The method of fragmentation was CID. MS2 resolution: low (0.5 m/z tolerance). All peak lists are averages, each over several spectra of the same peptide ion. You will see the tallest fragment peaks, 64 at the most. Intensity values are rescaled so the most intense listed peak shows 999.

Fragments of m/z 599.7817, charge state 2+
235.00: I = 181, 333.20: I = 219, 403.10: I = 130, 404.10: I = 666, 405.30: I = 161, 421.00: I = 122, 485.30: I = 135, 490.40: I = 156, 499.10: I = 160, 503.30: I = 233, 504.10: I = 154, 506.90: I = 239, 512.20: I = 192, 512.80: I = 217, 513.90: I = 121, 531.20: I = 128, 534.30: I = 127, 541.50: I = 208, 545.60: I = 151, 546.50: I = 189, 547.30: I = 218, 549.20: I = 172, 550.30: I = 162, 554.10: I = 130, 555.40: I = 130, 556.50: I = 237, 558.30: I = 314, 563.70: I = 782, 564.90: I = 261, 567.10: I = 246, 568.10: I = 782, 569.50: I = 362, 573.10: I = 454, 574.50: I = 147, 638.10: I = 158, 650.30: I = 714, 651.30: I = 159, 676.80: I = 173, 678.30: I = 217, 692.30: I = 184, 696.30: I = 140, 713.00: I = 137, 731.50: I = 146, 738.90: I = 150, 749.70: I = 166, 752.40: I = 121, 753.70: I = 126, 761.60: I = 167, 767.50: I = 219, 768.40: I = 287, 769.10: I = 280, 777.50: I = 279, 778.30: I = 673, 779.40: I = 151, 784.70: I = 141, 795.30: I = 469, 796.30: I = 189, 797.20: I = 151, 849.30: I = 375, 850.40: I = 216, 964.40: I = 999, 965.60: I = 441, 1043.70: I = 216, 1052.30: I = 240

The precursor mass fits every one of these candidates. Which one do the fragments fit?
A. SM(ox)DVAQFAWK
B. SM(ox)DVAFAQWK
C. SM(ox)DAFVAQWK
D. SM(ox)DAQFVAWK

D, i.e. SM(ox)DAQFVAWK. Series b and y, matched ions: 8 for A, 6 for B, 9 for C and 14 for D.

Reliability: near certain, 99%
Assignments: 333.20 -> y2 +WK; 404.10 -> y3 +A; 503.30 -> y4 +V; 650.30 -> y5 +F; 778.30 -> y6 +Q; 849.30 -> y7 +A; 964.40 -> y8 +D; 235.00 -> b2 +SM(ox); 421.00 -> b4 +DA; 549.20 -> b5 +Q; 696.30 -> b6 +F; 795.30 -> b7 +V; 1052.30 -> b9 +AW; 403.10 -> b4-H2O; 531.20 -> b5-H2O; 405.30 -> y3 13C; 651.30 -> y5 13C; 779.40 -> y6 13C; 796.30 -> b7 13C; 850.40 -> y7 13C; 965.60 -> y8 13C